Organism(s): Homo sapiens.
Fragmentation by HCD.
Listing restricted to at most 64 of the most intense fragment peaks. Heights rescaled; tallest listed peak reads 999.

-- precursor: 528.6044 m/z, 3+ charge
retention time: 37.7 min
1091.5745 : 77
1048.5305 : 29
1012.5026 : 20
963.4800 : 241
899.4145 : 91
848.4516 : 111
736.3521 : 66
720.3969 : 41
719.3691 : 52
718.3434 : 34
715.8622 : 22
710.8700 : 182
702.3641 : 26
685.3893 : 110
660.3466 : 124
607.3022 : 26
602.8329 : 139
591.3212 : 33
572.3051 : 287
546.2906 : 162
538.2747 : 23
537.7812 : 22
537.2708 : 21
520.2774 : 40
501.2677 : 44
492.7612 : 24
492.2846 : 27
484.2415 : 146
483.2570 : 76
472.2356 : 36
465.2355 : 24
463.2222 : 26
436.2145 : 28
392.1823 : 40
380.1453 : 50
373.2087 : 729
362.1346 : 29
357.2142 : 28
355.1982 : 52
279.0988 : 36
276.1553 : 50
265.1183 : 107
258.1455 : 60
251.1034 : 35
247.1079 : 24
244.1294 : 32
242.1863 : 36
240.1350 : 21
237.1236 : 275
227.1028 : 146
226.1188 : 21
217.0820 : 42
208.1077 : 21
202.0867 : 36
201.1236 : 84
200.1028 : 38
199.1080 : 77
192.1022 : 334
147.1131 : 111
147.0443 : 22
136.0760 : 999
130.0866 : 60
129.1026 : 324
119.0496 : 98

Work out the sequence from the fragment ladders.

Precursor record: m/z 528.6044 | charge 3+ | neutral mass 1582.791 Da.

The y ions, taken from the C-terminus, build up from water plus a proton (19.018):
y1 147.1131: +128.0953 = K
y2 276.1553: +129.0422 = E
y3 373.2087: +97.0534 = P
y4 501.2677: +128.0590 = Q
y5 572.3051: +71.0374 = A
y6 685.3893: +113.0842 = L/I
y7 848.4516: +163.0623 = Y
y8 963.4800: +115.0284 = D
y9 1091.5745: +128.0945 = K
From the last y ion to the intact peptide (MH+): 492.22 = an open gap

b-ion ladder, read starting at the N-terminus, from a single proton (1.007):
b2 265.1183: +264.1110 = a gap that may be T + Y (this step gives no order)
b3 380.1453: +115.0270 = D
b? 736.3521: +356.2068 = an open gap
b? 899.4145: +163.0624 = Y
b? 1012.5026: +113.0881 = L/I

Joining the ladders at b 380.1453 and y 1091.5745: 113.09 = L/I

Result: [gap 264.1110]DLKDYLAQPEK, incomplete where a mass is shown. Any L could be I.

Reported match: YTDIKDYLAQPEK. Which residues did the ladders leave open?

Gap 264.1110 -> YT (264.111)
Its calculated mass is 1582.788 Da, and the precursor gives 1582.791.

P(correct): 0.99
Peak labels: 136.0760 = Imm-Y; 373.2087 = y3; 129.1026 = y1-H2O; 572.3051 = y5; 237.1236 = a2; 963.4800 = y8; 710.8700 = y12(2+); 546.2906 = y9(2+); 484.2415 = y4-NH3; 227.1028 = int. PE; 602.8329 = y10(2+); 660.3466 = y11(2+); 147.1131 = y1; 848.4516 = y7; 685.3893 = y6; 265.1183 = b2; 899.4145 = b7; 1091.5745 = y9; 199.1080 = int. PE-CO; 483.2570 = y4-H2O; 736.3521 = b6; 130.0866 = y1-NH3; 258.1455 = y2-H2O; 355.1982 = y3-H2O; 276.1553 = y2; 380.1453 = b3; 501.2677 = y4; 217.0820 = int. TD; 392.1823 = int. DYL; 520.2774 = int. IKDY; 200.1028 = int. AQ; 242.1863 = int. IK; 279.0988 = int. DY; 251.1034 = int. DY-CO; 718.3434 = b6-H2O; 244.1294 = int. KD; 362.1346 = b3-H2O; 357.2142 = int. DIK; 702.3641 = y12-NH3(2+); 463.2222 = int. DYLA; 247.1079 = b2-H2O; 537.7812 = y9-NH3(2+); 226.1188 = int. QP; 1012.5026 = b8